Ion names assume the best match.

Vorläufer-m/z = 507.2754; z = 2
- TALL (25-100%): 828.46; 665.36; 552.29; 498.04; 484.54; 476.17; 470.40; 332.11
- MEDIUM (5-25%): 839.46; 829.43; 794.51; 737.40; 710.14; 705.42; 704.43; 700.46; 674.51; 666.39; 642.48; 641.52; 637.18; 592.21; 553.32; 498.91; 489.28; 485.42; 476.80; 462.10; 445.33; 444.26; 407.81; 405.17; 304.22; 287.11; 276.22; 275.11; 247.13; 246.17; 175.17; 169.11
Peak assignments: 175.17 -> y1, 287.11 -> y2-NH3, 304.22 -> y2, 332.11 -> b2-NH3, 405.17 -> y3, 444.26 -> b3-H2O, 552.29 -> y4, 553.32 -> y4 isotope, 665.36 -> y5, 666.39 -> y5 isotope, 828.46 -> y6, 829.43 -> y6 isotope, 839.46 -> b6
Matches:
#1 (+57.02)-KYIFTER (80%)
#2 K(+57.02)YIFTER (10%)
Same sequence; the site is what is uncertain.
Protein match: Small ribosomal subunit protein uS2 (rpsB, A6QGF6); Protein positions: 29-35

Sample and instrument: The analysed material came from Staphylococcus aureus subsp. aureus str. Newman. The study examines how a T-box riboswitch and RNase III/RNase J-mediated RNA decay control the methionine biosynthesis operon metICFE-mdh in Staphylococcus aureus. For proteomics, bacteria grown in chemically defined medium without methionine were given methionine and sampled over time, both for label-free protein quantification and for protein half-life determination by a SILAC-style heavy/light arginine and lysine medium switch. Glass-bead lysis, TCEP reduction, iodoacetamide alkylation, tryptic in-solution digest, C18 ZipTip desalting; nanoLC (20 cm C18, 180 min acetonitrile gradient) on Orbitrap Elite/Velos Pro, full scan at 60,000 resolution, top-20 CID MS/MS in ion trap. Recorded for this sample: strain: Newman; material: cells; medium: chemically defined medium without methionine; treatment: methionine addition after methionine deprivation; dose: 10 mM methionine; time: 240 min after methionine addition; method: Orbitrap Elite, label-free. Proteins were digested with trypsin. Fragment ions were generated by CID. Expect fragment mass errors of up to 0.5 m/z.